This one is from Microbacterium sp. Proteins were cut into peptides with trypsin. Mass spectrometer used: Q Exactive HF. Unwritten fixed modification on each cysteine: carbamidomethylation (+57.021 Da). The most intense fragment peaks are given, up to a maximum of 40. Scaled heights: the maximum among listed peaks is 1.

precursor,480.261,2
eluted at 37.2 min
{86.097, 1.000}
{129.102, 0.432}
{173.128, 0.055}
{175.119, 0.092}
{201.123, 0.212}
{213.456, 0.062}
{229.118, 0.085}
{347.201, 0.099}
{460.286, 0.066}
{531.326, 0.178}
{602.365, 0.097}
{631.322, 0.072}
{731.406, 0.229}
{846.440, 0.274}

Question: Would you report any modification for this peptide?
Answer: No reportable modification.

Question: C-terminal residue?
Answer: It is arginine (R).

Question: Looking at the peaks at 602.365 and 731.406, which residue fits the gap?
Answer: A difference of 129.041 is observed; it matches glutamate (E), residue mass 129.043.

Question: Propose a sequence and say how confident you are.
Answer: IDEAALATR
Confidence: almost certain

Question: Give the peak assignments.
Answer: 86.097 imm. L/I; 175.119 y1; 201.123 a2; 229.118 b2; 347.201 y3; 460.286 y4; 531.326 y5; 602.365 y6; 731.406 y7; 846.440 y8

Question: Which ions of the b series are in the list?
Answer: b2.

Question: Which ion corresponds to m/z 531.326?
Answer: That peak, m/z 531.326, is y5: the last 5 residues (ALATR), charge 1+.

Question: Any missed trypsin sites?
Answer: No missed sites.

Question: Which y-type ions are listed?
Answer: y1, y3, y4, y5, y6, y7 and y8.